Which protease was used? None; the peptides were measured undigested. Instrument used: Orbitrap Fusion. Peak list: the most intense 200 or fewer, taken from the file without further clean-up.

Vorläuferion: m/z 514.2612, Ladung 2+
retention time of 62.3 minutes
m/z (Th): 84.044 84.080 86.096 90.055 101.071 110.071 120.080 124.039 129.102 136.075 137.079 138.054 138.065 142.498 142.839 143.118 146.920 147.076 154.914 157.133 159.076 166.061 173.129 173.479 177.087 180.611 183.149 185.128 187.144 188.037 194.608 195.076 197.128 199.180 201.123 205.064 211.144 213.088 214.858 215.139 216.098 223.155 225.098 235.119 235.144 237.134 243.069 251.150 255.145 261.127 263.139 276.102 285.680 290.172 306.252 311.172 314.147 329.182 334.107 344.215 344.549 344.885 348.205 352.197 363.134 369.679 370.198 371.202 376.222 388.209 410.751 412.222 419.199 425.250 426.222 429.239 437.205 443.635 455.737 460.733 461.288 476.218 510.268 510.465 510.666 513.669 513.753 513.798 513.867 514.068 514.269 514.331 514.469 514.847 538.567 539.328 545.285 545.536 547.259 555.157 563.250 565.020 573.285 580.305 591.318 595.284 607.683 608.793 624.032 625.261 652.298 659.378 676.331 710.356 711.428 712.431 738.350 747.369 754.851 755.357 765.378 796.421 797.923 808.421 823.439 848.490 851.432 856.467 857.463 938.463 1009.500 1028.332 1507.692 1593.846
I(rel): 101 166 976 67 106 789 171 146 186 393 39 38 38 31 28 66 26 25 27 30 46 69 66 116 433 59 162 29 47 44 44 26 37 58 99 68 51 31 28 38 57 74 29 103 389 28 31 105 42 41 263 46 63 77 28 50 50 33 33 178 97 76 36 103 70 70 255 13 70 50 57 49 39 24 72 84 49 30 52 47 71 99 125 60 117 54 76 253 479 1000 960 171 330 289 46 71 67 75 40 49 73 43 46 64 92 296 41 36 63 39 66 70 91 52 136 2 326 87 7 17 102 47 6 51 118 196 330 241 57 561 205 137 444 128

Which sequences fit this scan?
1. YVISQM[Oxidation]LSA (99%)

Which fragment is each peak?
90.055 y1, 177.087 y2, 290.172 y3, 437.205 y4, 652.298 y6, 765.378 y7, 263.139 b2, 376.222 b3, 591.318 b5, 738.350 b6, 851.432 b7, 938.463 b8, 159.076 y2-18, 419.199 y4-18, 547.259 y5-18, 747.369 y7-18, 235.144 a2, 710.356 a6, 823.439 a7, 311.172 int(ISQ-18), 329.182 int(ISQ), 363.134 int(SQM[Oxidation]), 476.218 int(ISQM[Oxidation]), 84.044 Imm-Q-17, 86.096 Imm-L/I, 101.071 Imm-Q, 136.075 Imm-Y, 137.079 Imm-Y iso1

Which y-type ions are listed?
y1, y2, y3, y4, y6 and y7.

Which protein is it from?
Protein transport protein Sec61 subunit alpha isoform 1 (SEC61A1, P61619), residues 302 to 310.

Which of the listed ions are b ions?
b2, b3, b5, b6, b7 and b8.